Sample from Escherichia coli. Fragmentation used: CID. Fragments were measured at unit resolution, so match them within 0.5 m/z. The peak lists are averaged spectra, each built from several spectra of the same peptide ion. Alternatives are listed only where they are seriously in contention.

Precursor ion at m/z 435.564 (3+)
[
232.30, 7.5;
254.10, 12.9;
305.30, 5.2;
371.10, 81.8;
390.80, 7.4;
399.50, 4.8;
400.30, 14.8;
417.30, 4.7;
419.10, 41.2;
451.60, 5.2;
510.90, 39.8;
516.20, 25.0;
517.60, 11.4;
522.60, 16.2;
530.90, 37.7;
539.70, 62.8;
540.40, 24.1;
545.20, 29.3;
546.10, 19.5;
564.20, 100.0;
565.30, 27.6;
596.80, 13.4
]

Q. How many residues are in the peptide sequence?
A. It contains 14 residues.

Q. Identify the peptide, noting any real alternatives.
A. IIGGGM[Oxidation]PVGAFGGR
Reliability: 99%
Alternatives: none close

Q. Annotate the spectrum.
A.
232.30 y2
254.10 y5^2
564.20 y6
510.90 y11^2
539.70 y12^2
596.80 y13^2
545.20 b6
371.10 b8^2
390.80 b9-H2O^2
565.30 y6 13C

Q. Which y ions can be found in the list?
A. y2, y5, y6, y11, y12 and y13.

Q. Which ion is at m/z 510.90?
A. Peak at m/z 510.90, assigned y11^2: the last 11 residues (GGMPVGAFGGR), charge 2+.

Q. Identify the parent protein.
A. Glutamate-1-semialdehyde 2,1-aminomutase (hemL, P23893), residues 266 to 279.